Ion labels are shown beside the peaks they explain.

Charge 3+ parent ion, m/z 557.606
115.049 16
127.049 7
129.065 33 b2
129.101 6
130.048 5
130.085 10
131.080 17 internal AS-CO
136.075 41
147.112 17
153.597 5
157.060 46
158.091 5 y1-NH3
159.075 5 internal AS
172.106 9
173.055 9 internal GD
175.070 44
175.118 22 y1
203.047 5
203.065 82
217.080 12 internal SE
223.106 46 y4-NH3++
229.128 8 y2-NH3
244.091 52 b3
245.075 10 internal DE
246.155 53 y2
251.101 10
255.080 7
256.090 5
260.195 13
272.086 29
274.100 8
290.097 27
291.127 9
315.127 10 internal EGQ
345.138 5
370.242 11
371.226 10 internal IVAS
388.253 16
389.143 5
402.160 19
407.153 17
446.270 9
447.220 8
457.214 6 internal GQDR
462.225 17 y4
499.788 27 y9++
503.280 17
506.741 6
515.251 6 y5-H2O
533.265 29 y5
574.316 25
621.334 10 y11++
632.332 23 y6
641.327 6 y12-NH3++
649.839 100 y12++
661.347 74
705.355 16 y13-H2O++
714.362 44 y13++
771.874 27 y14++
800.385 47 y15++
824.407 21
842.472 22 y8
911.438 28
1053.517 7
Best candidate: AGDEGQDRPIVASEAR (confidence 0.99)
Formula: C67H111N23O27
Monoisotopic mass: 1669.8020 Da
Bonds covered: 12 of 15
Organism: Nitrospira moscoviensis
Observed mass: 1669.796 Da
Order not shown by the fragments: Q6-D7, P9-I10, S13-E14
Further peaks fit a co-eluting peptide: SDSYSADQIK (2+), giving 147.112 y1, 203.065 b2, 260.195 y2, 290.097 b3, 388.253 y3, 503.280 y4, 574.316 y5, 661.347 y6, 824.407 y7, 911.438 y8

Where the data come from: Sample source (organism): Nitrospira moscoviensis. Cleaved with trypsin. The mass spectrometer was Q Exactive.